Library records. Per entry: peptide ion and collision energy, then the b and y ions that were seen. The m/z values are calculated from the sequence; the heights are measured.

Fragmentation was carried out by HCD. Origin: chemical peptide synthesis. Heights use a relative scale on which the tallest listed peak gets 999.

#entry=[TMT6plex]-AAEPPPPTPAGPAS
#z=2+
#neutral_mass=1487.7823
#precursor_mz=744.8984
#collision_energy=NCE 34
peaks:
1215.657 70 b11
1158.636 50 b10
990.546 300 b8
988.510 40 y11
891.457 20 y10
794.404 70 y9
792.445 30 b6
697.352 70 y8
695.393 200 b5
598.340 749 b4
501.287 999 b3
499.251 749 y6
402.198 50 y5
372.244 190 b2
331.161 360 y4
301.207 120 b1
274.140 509 y3
177.087 40 y2

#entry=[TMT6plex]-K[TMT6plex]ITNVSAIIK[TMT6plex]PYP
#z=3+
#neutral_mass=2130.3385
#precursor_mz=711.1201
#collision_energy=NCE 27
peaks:
1117.682 94 y8
1030.650 57 y7
1008.645 19 b12(2+)
959.613 75 y6
915.603 19 b4
878.587 999 b10(2+)
846.529 189 y5
733.445 264 y4
716.424 38 y11(2+)
699.958 321 b9(2+)
643.416 679 b8(2+)
586.874 415 b7(2+)
551.355 170 b6(2+)
507.839 283 b5(2+)
458.305 113 b4(2+)
401.284 57 b3(2+)
376.187 471 y3
367.226 19 y4(2+)
279.134 19 y2
116.071 38 y1

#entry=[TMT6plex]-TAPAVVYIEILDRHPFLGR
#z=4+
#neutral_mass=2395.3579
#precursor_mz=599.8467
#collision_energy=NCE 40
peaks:
931.545 60 b7
914.017 10 y15(2+)
904.517 20 b14(2+)
882.506 20 y7
864.483 130 y14(2+)
835.988 10 b13(2+)
814.949 370 y13(2+)
768.482 300 b6
733.417 300 y12(2+)
726.405 170 y6
676.875 310 y11(2+)
669.413 819 b5
612.354 220 y10(2+)
589.346 290 y5
570.345 999 b4
555.812 90 y9(2+)
492.293 90 y4
441.756 440 y7(2+)
402.255 509 b2
363.706 30 y6(2+)
345.224 80 y3
331.218 120 b1
295.176 40 y5(2+)
232.140 60 y2
175.119 180 y1

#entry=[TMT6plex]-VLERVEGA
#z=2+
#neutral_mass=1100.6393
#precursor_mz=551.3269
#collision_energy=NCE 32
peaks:
773.415 290 y7
660.331 60 y6
571.365 270 b3
531.289 180 y5
506.803 170 b7(2+)
478.292 999 b6(2+)
442.323 160 b2
413.771 100 b5(2+)
375.187 20 y4
364.237 310 b4(2+)
329.239 300 b1
276.119 60 y3
147.076 230 y2

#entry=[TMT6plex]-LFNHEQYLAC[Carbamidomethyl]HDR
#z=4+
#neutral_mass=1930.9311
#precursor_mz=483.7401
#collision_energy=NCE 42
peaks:
1191.521 10 y9
934.420 50 y7
870.467 80 b5
771.357 120 y6
741.424 120 b4
658.273 440 y5
604.366 999 b3
587.235 390 y4
581.298 100 b7(2+)
499.766 819 b6(2+)
490.323 410 b2
435.737 979 b5(2+)
427.205 529 y3
386.182 20 y6(2+)
371.216 609 b4(2+)
343.254 519 b1
329.640 60 y5(2+)
294.121 90 y4(2+)
290.146 370 y2
214.106 170 y3(2+)
175.119 819 y1

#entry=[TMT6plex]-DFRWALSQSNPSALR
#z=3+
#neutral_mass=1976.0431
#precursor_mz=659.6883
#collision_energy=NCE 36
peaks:
1329.691 50 y12
1143.612 80 y11
1072.575 110 y10
959.490 280 y9
901.973 100 b14(2+)
872.458 130 y8
845.431 180 b13(2+)
816.934 869 y14(2+)
809.912 250 b12(2+)
766.396 50 b11(2+)
744.400 390 y7
743.400 30 y13(2+)
717.870 739 b10(2+)
660.849 250 b9(2+)
657.368 280 y6
617.333 210 b8(2+)
553.303 110 b7(2+)
543.325 529 y5
509.787 120 b6(2+)
492.266 80 b2
453.245 130 b5(2+)
446.272 80 y4
417.727 30 b4(2+)
359.240 60 y3
345.197 589 b1
324.687 310 b3(2+)
288.203 90 y2
272.166 160 y5(2+)
175.119 999 y1

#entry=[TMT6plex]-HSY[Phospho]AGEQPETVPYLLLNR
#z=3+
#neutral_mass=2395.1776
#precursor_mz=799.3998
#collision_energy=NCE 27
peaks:
1508.662 20 b11
1314.742 240 y11
1217.689 40 y10
1088.646 120 y9
1082.451 619 b7
987.599 100 y8
954.392 180 b6
888.530 999 y7
825.349 30 b5
791.477 30 y6
768.328 60 b4
754.835 30 b11(2+)
721.904 20 y12(2+)
705.300 90 b10(2+)
697.291 70 b3
657.874 330 y11(2+)
654.777 100 b9(2+)
628.414 40 y5
590.255 30 b8(2+)
541.729 519 b7(2+)
515.330 50 y4
494.303 20 y8(2+)
477.700 160 b6(2+)
444.769 180 y7(2+)
413.178 50 b5(2+)
402.246 40 y3
384.668 20 b4(2+)
367.229 30 b1
289.162 30 y2
175.119 20 y1